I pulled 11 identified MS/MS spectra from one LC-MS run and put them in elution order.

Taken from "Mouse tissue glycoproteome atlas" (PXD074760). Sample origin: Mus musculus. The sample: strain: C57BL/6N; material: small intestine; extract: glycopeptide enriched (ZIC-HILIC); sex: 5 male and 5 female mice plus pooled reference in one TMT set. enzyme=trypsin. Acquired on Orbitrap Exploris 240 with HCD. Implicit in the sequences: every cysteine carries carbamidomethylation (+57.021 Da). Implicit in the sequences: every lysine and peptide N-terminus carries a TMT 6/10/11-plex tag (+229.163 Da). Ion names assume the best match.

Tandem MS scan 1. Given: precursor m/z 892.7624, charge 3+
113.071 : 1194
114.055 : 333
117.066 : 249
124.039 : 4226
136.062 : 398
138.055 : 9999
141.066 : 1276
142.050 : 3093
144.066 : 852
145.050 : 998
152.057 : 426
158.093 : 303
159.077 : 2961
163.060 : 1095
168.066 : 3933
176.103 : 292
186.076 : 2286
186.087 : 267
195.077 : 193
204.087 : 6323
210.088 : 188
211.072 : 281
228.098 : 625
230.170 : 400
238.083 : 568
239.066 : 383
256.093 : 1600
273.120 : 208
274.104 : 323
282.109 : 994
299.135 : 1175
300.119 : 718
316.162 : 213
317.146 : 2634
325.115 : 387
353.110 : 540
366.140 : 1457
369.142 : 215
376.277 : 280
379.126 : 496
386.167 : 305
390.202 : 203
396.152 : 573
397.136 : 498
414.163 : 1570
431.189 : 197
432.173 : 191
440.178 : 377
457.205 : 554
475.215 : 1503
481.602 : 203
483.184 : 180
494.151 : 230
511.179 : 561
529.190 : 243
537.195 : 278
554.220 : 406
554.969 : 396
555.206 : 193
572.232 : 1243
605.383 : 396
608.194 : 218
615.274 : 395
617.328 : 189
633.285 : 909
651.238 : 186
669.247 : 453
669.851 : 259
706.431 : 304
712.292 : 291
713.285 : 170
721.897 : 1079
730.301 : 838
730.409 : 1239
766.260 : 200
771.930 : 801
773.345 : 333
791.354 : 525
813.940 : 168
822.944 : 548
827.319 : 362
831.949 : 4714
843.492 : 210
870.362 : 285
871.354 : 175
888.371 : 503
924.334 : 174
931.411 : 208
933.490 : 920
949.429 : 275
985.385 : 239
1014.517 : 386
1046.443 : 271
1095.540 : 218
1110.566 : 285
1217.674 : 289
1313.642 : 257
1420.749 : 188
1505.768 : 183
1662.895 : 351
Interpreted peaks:
y1 +K: 376.277
y3 +TQ: 605.383
y4 +T: 706.431
y5 +H: 843.492
b1 +C: 390.202
b3 +LN: 617.328
HexNAc fragment oxonium: 138.055
HexNAc fragment oxonium: 144.066
HexNAc-2H2O oxonium: 168.066
HexNAc-H2O oxonium: 186.076
HexNAc oxonium: 204.087
HexHexNAc oxonium: 366.140
Y1+++: 554.969
Y0++: 730.409
Y1++: 831.949
Y2++: 933.490
Y3++: 1014.517
Y4++: 1095.540
Y1: 1662.895
cleaved tag: 230.170
Assignment: CLNHTTQK plus an N-glycan near 1216 Da; its composition is open, probability 0.90

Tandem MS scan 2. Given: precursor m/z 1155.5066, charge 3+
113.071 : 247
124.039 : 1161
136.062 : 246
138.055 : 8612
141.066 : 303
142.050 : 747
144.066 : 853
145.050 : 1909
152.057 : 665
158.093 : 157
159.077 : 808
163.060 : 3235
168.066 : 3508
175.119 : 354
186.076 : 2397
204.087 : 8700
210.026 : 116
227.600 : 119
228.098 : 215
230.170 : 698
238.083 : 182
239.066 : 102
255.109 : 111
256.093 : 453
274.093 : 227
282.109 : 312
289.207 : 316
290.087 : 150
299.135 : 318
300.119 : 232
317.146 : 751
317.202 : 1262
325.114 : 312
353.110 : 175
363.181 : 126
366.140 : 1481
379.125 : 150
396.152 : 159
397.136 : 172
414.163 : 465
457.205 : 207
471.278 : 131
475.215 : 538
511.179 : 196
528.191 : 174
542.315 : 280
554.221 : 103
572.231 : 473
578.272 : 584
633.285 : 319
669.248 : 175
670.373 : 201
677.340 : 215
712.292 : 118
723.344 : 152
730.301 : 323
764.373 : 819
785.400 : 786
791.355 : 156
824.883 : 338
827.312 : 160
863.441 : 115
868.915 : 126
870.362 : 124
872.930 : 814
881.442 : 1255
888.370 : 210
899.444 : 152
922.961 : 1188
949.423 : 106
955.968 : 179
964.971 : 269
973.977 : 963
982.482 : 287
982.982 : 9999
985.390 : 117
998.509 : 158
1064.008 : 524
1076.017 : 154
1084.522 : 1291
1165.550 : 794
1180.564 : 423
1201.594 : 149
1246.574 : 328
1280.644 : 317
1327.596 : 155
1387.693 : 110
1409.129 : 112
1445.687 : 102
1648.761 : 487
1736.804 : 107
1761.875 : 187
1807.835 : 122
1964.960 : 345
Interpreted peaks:
y1 +R: 175.119
y3 +GM: 363.181
y5 +SQ: 578.272
y6 +V: 677.340
y7 +S: 764.373
y8 +V: 863.441
y14: 1445.687
y14++: 723.344
b1 +S: 317.202
b3 +PG: 471.278
b4 +A: 542.315
b5 +Q: 670.373
b6 +D: 785.400
b7 +N: 899.444
b8 +V: 998.509
y1-NH3: 158.093
a1: 289.207
HexNAc fragment oxonium: 138.055
HexNAc fragment oxonium: 144.066
HexNAc-2H2O oxonium: 168.066
HexNAc-H2O oxonium: 186.076
HexNAc oxonium: 204.087
HexHexNAc oxonium: 366.140
Hex2HexNAc oxonium: 528.191
Y1++: 982.982
Y2++: 1084.522
Y3++: 1165.550
Y4++: 1246.574
Y5++: 1327.596
Y0: 1761.875
Y1: 1964.960
internal QDNV: 457.205
cleaved tag: 230.170
Assignment: SPGAQDNVSVSQGMR carrying about 1703 Da of N-glycan of unsettled composition, probability 0.90

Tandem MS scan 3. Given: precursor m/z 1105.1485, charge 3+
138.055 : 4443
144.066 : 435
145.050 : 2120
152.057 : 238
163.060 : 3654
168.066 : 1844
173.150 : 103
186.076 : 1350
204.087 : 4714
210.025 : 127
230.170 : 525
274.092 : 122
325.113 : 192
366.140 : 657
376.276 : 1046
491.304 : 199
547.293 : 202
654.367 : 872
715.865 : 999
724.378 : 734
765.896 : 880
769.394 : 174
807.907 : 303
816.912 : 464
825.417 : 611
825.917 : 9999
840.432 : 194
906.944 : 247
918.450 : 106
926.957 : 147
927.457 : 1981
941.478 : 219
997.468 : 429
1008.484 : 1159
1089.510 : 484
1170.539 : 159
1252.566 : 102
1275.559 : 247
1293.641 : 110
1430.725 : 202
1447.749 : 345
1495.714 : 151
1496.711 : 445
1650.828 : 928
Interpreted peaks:
y1 +K: 376.276
y2 +D: 491.304
y3 +Y: 654.367
y4 +D: 769.394
y5 +A: 840.432
y6 +T: 941.478
HexNAc fragment oxonium: 138.055
HexNAc fragment oxonium: 144.066
HexNAc-2H2O oxonium: 168.066
HexNAc-H2O oxonium: 186.076
HexNAc oxonium: 204.087
HexHexNAc oxonium: 366.140
Y0++: 724.378
Y1++: 825.917
Y2++: 927.457
Y3++: 1008.484
Y4++: 1089.510
Y5++: 1170.539
Y0: 1447.749
Y1: 1650.828
cleaved tag: 230.170
Assignment: NYTADYDK carrying about 1865 Da of N-glycan of unsettled composition, taking the precursor as the M+1 isotope peak, probability 0.90

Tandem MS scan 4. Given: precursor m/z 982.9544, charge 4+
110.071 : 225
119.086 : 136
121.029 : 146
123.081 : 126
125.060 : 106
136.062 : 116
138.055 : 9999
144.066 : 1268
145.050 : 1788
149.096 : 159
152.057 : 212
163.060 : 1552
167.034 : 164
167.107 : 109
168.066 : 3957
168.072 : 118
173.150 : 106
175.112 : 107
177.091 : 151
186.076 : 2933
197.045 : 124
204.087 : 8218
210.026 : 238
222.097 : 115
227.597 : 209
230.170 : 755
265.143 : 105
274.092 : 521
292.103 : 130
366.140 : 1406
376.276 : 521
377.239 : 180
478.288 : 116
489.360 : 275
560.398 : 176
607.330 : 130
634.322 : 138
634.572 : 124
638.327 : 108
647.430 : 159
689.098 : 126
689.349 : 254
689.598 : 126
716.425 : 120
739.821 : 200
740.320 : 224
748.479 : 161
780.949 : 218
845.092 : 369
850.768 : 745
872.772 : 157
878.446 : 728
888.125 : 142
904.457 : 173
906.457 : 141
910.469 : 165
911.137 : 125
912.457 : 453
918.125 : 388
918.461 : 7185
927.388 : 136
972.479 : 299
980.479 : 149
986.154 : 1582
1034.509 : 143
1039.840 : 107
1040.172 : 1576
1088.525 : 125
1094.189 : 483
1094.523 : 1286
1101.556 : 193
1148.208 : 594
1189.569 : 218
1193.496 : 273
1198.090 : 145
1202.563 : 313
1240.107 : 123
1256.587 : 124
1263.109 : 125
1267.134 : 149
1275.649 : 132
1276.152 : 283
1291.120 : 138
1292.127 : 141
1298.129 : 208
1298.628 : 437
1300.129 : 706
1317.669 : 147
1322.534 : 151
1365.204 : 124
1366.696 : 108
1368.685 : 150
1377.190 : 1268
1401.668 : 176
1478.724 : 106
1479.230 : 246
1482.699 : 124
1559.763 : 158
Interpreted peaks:
y1 +K: 376.276
y2 +L: 489.360
y3 +A: 560.398
y4 +S: 647.430
y5 +T: 748.479
y14++: 972.479
b1 +F: 377.239
b2 +T: 478.288
b3 +E: 607.330
b5 +CC: 927.388
b7 +HE: 1193.496
b8 +E: 1322.534
b9++ +R: 739.821
HexNAc fragment oxonium: 138.055
HexNAc fragment oxonium: 144.066
HexNAc-2H2O oxonium: 168.066
HexNAc-H2O oxonium: 186.076
HexNAc oxonium: 204.087
HexHexNAc oxonium: 366.140
Y0++++: 638.327
Y1++++: 689.098
Y0+++: 850.768
Y1+++: 918.461
Y2+++: 986.154
Y3+++: 1040.172
Y4+++: 1094.189
Y5+++: 1148.208
Y0++: 1275.649
Y1++: 1377.190
Y2++: 1478.724
Y3++: 1559.763
immonium H: 110.071
cleaved tag: 230.170
Y1++++ isotope: 689.349
Y1++++ 2nd isotope: 689.598
b9++ isotope: 740.320
Y4+++ isotope: 1094.523
Y0++ isotope: 1276.152
Y2++ isotope: 1479.230
Assignment: FTECCHEERPLNTSALK carrying about 1379 Da of N-glycan of unsettled composition, probability 0.90

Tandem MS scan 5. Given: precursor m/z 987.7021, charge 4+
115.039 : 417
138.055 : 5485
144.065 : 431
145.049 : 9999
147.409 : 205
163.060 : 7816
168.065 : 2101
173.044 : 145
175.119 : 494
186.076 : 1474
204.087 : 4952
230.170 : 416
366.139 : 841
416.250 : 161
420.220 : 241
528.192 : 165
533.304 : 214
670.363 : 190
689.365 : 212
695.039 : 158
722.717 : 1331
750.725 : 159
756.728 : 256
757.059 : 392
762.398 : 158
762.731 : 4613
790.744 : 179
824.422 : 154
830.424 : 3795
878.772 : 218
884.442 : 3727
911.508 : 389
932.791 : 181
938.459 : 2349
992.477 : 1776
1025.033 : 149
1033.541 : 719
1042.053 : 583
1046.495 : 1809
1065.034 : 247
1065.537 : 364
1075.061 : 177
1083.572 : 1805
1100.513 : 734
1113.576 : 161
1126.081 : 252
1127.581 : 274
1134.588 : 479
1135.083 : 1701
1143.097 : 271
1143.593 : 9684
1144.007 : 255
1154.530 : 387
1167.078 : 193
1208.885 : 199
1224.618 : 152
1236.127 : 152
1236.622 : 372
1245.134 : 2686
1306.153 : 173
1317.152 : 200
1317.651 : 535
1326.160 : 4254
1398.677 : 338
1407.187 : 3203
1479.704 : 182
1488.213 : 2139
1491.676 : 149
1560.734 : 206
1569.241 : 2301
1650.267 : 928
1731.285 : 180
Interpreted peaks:
y1 +R: 175.119
y4 +ASS: 420.220
y5 +L: 533.304
y6 +H: 670.363
y8 +LQ: 911.508
y10 +SE: 1127.581
b1 +W: 416.250
HexNAc fragment oxonium: 138.055
HexNAc fragment oxonium: 144.065
HexNAc-2H2O oxonium: 168.065
HexNAc-H2O oxonium: 186.076
HexNAc oxonium: 204.087
HexHexNAc oxonium: 366.139
Hex2HexNAc oxonium: 528.192
Y0+++: 695.039
Y1+++: 762.731
Y2+++: 830.424
Y3+++: 884.442
Y4+++: 938.459
Y5+++: 992.477
Y0++: 1042.053
Y1++: 1143.593
Y2++: 1245.134
Y3++: 1326.160
Y4++: 1407.187
Y5++: 1488.213
cleaved tag: 230.170
Assignment: WNVGNRSELQHLASSR carrying about 1865 Da of N-glycan of unsettled composition, probability 0.90

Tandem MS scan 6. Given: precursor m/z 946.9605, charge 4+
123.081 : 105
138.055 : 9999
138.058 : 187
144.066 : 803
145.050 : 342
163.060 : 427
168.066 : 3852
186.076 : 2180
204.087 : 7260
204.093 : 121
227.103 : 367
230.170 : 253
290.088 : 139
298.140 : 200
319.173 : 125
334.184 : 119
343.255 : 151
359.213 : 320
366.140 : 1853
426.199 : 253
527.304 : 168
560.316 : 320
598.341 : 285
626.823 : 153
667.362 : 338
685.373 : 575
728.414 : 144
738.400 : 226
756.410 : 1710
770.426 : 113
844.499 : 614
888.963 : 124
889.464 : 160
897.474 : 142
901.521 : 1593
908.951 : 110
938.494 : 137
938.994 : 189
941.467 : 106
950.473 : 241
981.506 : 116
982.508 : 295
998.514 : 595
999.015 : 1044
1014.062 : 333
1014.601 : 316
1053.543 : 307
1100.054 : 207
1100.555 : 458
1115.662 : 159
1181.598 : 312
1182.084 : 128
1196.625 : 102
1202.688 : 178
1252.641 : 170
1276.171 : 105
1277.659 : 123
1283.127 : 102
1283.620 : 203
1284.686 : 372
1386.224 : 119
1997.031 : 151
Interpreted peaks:
y5: 844.499
y6 +G: 901.521
y7 +L: 1014.601
y8 +T: 1115.662
y9 +S: 1202.688
b1 +E: 359.213
b3 +PA: 527.304
b4 +A: 598.341
b5 +S: 685.373
b6 +A: 756.410
b8 +PE: 982.508
b9 +A: 1053.543
b10 +Q: 1181.598
b11 +A: 1252.641
b5-H2O: 667.362
b6-H2O: 738.400
a6: 728.414
HexNAc fragment oxonium: 138.055
HexNAc fragment oxonium: 144.066
HexNAc-2H2O oxonium: 168.066
HexNAc-H2O oxonium: 186.076
HexNAc oxonium: 204.087
HexHexNAc oxonium: 366.140
Y0++: 1284.686
Y1++: 1386.224
internal PE: 227.103
internal APE: 298.140
internal PEAQ: 426.199
cleaved tag: 230.170
Assignment: EPAASAPEAQANSTLGPKEEL carrying about 1216 Da of N-glycan of unsettled composition, probability 0.90

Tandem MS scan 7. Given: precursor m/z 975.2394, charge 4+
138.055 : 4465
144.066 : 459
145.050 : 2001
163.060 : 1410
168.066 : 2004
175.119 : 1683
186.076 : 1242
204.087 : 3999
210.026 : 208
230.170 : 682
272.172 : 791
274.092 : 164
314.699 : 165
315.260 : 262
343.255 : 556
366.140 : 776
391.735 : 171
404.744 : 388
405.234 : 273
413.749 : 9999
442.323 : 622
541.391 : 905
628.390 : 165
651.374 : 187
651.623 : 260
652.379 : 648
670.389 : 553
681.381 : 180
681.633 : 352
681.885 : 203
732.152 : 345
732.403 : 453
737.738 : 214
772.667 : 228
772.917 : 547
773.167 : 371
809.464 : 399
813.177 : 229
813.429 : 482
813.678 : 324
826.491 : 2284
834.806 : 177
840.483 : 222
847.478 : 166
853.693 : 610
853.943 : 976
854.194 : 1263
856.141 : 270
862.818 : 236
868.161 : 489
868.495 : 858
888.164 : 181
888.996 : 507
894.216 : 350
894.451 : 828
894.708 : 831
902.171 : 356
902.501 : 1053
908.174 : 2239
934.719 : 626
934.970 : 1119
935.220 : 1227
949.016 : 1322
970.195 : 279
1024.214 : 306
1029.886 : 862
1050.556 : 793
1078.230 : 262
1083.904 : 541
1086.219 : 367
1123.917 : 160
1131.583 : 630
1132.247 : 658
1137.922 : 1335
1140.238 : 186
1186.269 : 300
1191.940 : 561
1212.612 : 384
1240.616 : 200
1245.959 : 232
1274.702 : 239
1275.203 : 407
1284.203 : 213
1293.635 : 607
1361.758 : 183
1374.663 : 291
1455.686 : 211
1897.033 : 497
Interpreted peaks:
y1 +R: 175.119
y5: 628.390
y5++: 314.699
y7 +PT: 826.491
y7++: 413.749
b1 +I: 343.255
b2 +V: 442.323
b3 +V: 541.391
b13++: 847.478
y7-NH3: 809.464
y7-H2O++: 404.744
y7-NH3++: 405.234
a1: 315.260
HexNAc fragment oxonium: 138.055
HexNAc fragment oxonium: 144.066
HexNAc-2H2O oxonium: 168.066
HexNAc-H2O oxonium: 186.076
HexNAc oxonium: 204.087
HexHexNAc oxonium: 366.140
Y2++++: 732.152
Y3++++: 772.667
Y4++++: 813.177
Y0+++: 840.483
Y5++++: 853.693
Y1+++: 908.174
Y3+++: 1029.886
Y4+++: 1083.904
Y5+++: 1137.922
internal PTSPLR: 652.379
cleaved tag: 230.170
Y2++++ isotope: 732.403
Y3++++ isotope: 772.917
Y3++++ 2nd isotope: 773.167
Y4++++ isotope: 813.429
Y4++++ 2nd isotope: 813.678
Y5++++ isotope: 853.943
Y5++++ 2nd isotope: 854.194
Assignment: IVVPLNNRENISDPTSPLRR carrying about 1379 Da of N-glycan of unsettled composition, probability 0.90

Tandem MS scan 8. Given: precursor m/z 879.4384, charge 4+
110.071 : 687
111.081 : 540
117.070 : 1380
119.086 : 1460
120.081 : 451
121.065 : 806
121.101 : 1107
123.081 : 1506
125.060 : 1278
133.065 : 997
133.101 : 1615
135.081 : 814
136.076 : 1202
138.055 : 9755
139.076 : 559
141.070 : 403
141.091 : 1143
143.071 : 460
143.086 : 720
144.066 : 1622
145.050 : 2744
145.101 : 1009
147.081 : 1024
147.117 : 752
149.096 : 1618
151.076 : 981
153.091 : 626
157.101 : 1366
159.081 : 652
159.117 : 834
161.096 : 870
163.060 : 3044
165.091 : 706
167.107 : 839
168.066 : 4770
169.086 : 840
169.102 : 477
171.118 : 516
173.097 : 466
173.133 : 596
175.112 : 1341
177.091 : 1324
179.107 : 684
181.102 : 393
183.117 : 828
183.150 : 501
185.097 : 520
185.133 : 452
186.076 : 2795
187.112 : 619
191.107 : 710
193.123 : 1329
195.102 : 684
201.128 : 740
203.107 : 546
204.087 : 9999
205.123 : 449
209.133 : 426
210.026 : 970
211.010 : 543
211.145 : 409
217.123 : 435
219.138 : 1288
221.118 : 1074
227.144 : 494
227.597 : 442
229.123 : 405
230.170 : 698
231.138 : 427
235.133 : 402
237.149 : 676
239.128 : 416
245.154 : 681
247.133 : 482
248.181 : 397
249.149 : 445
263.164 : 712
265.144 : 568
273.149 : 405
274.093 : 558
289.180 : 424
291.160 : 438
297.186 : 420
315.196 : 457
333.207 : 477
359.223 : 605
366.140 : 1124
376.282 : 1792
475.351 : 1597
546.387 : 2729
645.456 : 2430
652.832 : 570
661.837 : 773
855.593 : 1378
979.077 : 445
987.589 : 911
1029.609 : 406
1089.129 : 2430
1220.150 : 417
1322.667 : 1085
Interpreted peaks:
y1 +K: 376.282
y2 +V: 475.351
y3 +A: 546.387
y4 +V: 645.456
y6 +PL: 855.593
HexNAc fragment oxonium: 138.055
HexNAc fragment oxonium: 144.066
HexNAc-2H2O oxonium: 168.066
HexNAc-H2O oxonium: 186.076
HexNAc oxonium: 204.087
HexHexNAc oxonium: 366.140
Y0++: 987.589
Y1++: 1089.129
internal PL-CO: 183.150
internal PL: 211.145
immonium H: 110.071
immonium F: 120.081
immonium Y: 136.076
Assignment: FHVNYTQPLVAVK, glycosylated (about 1541 Da of glycan, composition uncertain), probability 0.90

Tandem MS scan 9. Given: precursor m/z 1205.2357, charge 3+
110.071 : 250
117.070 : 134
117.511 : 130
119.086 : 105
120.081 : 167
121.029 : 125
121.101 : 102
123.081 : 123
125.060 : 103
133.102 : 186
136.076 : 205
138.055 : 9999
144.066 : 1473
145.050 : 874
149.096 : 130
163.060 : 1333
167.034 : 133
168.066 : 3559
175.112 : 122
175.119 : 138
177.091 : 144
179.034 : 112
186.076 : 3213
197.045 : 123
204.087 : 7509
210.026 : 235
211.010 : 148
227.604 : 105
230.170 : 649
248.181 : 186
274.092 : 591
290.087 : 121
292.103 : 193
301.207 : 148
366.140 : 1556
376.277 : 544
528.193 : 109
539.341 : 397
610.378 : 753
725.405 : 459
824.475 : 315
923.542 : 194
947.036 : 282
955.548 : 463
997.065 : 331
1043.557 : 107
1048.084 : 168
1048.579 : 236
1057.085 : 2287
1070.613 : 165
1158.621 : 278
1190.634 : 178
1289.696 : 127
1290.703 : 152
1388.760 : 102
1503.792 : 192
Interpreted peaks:
y1 +K: 376.277
y2 +Y: 539.341
y3 +A: 610.378
y4 +D: 725.405
y5 +V: 824.475
y6 +V: 923.542
y7 +F: 1070.613
b1 +A: 301.207
HexNAc fragment oxonium: 138.055
HexNAc fragment oxonium: 144.066
HexNAc-2H2O oxonium: 168.066
HexNAc-H2O oxonium: 186.076
HexNAc oxonium: 204.087
HexHexNAc oxonium: 366.140
Hex2HexNAc oxonium: 528.193
Y0++: 955.548
Y1++: 1057.085
Y2++: 1158.621
immonium F: 120.081
immonium Y: 136.076
cleaved tag: 230.170
Assignment: AGPNGTLFVVDAYK with an N-glycan of about 1703 Da, composition not settled, taking the precursor as the M+1 isotope peak, probability 0.90

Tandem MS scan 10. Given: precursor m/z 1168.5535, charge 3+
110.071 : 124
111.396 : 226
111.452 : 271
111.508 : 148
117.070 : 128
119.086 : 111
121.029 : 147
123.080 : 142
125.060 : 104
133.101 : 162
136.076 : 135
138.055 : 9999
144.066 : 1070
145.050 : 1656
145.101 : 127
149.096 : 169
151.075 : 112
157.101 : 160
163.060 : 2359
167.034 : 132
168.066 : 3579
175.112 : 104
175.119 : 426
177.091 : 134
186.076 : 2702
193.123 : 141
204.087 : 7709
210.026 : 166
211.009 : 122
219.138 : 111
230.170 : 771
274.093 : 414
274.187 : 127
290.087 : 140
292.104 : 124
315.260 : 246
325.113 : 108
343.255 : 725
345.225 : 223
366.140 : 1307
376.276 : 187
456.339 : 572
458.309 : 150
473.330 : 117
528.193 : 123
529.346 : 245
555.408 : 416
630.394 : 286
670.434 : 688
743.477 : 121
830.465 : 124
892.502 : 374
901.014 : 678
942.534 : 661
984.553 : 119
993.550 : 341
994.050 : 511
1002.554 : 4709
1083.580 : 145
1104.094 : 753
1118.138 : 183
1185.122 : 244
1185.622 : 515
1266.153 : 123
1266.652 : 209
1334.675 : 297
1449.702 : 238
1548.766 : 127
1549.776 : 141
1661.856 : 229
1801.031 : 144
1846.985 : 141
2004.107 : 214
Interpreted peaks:
y1 +R: 175.119
y2 +V: 274.187
y3 +A: 345.225
y4 +L: 458.309
y5 +A: 529.346
y6 +T: 630.394
y7 +L: 743.477
b1 +I: 343.255
b2 +L: 456.339
b3 +V: 555.408
b4 +D: 670.434
b5 +C: 830.465
a1: 315.260
HexNAc fragment oxonium: 138.055
HexNAc fragment oxonium: 144.066
HexNAc-2H2O oxonium: 168.066
HexNAc-H2O oxonium: 186.076
HexNAc oxonium: 204.087
HexHexNAc oxonium: 366.140
Hex2HexNAc oxonium: 528.193
Y0++: 901.014
Y1++: 1002.554
Y2++: 1104.094
Y3++: 1185.122
Y4++: 1266.153
Y0: 1801.031
Y1: 2004.107
cleaved tag: 230.170
Y3++ isotope: 1185.622
Y4++ isotope: 1266.652
Assignment: ILVDCNNLTALAVR plus an N-glycan near 1703 Da; its composition is open, probability 0.90

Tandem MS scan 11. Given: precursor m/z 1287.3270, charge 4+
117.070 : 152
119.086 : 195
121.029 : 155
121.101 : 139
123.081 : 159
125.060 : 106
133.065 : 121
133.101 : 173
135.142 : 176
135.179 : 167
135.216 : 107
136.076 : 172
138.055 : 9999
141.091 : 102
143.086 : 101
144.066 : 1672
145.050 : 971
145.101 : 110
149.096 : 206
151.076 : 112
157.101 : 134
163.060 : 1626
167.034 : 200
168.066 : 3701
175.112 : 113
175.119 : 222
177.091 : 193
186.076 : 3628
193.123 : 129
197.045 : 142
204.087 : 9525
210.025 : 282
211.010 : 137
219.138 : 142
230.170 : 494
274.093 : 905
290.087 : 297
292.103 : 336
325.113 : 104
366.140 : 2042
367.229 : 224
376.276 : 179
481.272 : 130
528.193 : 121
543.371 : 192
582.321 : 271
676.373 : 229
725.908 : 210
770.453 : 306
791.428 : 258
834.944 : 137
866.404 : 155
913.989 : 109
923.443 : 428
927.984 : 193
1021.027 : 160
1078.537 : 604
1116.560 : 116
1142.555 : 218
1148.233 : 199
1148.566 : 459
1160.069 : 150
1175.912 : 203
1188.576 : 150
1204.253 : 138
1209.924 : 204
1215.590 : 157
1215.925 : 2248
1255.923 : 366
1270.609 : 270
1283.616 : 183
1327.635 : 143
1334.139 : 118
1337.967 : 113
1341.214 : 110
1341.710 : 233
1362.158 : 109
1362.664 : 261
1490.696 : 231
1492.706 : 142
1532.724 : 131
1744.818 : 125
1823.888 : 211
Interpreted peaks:
y1 +R: 175.119
b1 +H: 367.229
b2 +N: 481.272
b3 +T: 582.321
b6 +PED: 923.443
b8++ +AK: 676.373
b9++ +V: 725.908
b10++ +M: 791.428
b11++ +S: 834.944
b12++ +W: 927.984
b13++ +W: 1021.027
b14++ +D: 1078.537
b15++ +Y: 1160.069
b16++ +G: 1188.576
b18++ +YQ: 1334.139
HexNAc fragment oxonium: 138.055
HexNAc fragment oxonium: 144.066
HexNAc-2H2O oxonium: 168.066
HexNAc-H2O oxonium: 186.076
HexNAc oxonium: 204.087
HexHexNAc oxonium: 366.140
Hex2HexNAc oxonium: 528.193
Y0+++: 1148.233
Y1+++: 1215.925
Y2+++: 1283.616
immonium Y: 136.076
cleaved tag: 230.170
Y0+++ isotope: 1148.566
Assignment: HNTPEDAKVMSWWDYGYQITAMANR, glycosylated (about 1703 Da of glycan, composition uncertain), taking the precursor as the M+1 isotope peak, probability 0.90